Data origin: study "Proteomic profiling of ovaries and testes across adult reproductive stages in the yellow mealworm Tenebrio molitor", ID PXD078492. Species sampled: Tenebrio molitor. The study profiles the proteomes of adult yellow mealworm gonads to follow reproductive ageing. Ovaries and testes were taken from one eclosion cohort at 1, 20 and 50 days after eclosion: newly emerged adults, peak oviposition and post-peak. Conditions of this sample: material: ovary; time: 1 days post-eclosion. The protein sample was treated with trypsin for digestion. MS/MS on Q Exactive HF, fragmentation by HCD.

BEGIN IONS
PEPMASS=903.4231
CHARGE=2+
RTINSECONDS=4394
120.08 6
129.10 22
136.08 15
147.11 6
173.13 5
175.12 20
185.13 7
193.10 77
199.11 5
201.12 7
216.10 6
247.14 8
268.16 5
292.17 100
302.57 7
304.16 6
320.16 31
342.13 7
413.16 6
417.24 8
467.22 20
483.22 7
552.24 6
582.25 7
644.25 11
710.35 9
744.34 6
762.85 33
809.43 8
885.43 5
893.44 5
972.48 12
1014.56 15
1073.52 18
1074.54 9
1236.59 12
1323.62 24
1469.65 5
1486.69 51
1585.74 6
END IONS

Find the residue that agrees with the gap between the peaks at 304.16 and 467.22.
Peak-to-peak difference 163.06; matches tyrosine (Y), residue mass 163.06.

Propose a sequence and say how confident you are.
- [Carbamidomethyl]-YVYSYTYVKDYER (prob. 85%)

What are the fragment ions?
175.12 y1 | 304.16 y2 | 467.22 y3 | 582.25 y4 | 710.35 y5 | 809.43 y6 | 972.48 y7 | 1073.52 y8 | 1236.59 y9 | 1323.62 y10 | 1486.69 y11 | 1585.74 y12 | 320.16 b2 | 483.22 b3 | 1469.65 y11-NH3 | 552.24 b4-H2O | 193.10 a1 | 292.17 a2 | 136.08 imm. Y

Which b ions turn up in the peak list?
b2 and b3.

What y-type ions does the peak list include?
y1, y2, y3, y4, y5, y6, y7, y8, y9, y10, y11 and y12.